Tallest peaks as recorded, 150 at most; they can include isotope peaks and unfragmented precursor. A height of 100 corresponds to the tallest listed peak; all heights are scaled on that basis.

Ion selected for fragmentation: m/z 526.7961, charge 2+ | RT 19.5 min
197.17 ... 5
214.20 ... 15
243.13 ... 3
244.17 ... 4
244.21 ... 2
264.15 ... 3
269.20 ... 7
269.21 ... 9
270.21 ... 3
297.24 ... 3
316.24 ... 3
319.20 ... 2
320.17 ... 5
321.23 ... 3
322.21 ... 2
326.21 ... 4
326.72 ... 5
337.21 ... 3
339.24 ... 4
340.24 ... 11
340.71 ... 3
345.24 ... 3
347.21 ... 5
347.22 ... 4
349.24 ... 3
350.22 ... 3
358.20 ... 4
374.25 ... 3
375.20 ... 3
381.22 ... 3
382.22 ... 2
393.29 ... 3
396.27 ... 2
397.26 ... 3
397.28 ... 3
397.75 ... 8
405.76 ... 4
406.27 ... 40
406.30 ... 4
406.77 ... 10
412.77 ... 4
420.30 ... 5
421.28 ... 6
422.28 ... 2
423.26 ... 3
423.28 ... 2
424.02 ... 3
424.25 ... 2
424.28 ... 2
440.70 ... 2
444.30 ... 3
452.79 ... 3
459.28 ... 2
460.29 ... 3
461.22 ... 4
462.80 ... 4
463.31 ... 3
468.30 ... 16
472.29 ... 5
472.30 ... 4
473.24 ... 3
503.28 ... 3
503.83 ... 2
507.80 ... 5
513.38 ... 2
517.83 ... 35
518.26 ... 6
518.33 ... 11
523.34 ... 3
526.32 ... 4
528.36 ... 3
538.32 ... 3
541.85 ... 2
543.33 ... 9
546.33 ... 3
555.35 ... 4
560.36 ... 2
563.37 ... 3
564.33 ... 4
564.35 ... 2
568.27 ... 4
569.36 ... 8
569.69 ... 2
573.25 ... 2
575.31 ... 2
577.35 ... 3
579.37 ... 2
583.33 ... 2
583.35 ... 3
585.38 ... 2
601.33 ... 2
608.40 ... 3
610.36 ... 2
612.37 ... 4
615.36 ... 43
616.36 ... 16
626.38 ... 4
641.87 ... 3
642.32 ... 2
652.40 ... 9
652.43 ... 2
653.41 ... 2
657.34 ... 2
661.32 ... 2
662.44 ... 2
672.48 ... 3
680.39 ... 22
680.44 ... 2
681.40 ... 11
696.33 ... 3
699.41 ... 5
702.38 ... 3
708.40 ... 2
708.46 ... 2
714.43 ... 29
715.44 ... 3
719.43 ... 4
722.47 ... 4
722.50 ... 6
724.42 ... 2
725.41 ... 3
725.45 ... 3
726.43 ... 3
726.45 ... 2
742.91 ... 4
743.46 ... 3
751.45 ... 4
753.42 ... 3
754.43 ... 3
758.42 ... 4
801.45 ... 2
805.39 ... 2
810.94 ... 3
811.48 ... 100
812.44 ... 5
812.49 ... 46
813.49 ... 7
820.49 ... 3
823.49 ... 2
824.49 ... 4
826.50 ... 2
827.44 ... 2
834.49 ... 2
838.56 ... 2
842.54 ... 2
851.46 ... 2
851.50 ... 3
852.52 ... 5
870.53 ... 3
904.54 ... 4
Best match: QLPVFQAHI
Conf.: 0.99
Share of listed intensity explained: 40%
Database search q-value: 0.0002
Source protein: Reticulon-like protein 1 (RTN1, Q04947)
Position in protein: 107-115
Protein's organism: Saccharomyces cerevisiae
Termini: one end was not made by the enzyme
Residues whose order the peaks leave open: Q1-L2, H8-I9
Annotated peaks: 269.21 = y2 | 340.24 = y3 | 468.30 = y4 | 615.36 = y5 | 714.43 = y6 | 811.48 = y7 | 406.27 = y7++ | 339.24 = b3 | 585.38 = b5 | 420.30 = b4-H2O | 421.28 = b4-NH3 | 904.54 = b8-NH3 | 214.20 = a2 | 517.83 = p-H2O++ | 422.28 = b4-NH3 isotope | 616.36 = y5 isotope | 715.44 = y6 isotope | 812.44 = y7 isotope

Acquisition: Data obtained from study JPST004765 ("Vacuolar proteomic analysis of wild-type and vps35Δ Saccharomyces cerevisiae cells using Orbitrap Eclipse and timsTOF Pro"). The biological source of the sample is Saccharomyces cerevisiae. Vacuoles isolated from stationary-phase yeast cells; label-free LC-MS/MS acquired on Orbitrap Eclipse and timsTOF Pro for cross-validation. Conditions of this sample: strain: BY4741; material: isolated vacuoles; genotype: wild type; time: stationary phase. Protease: trypsin. Low-resolution MS/MS; allow 0.5 m/z on fragment masses.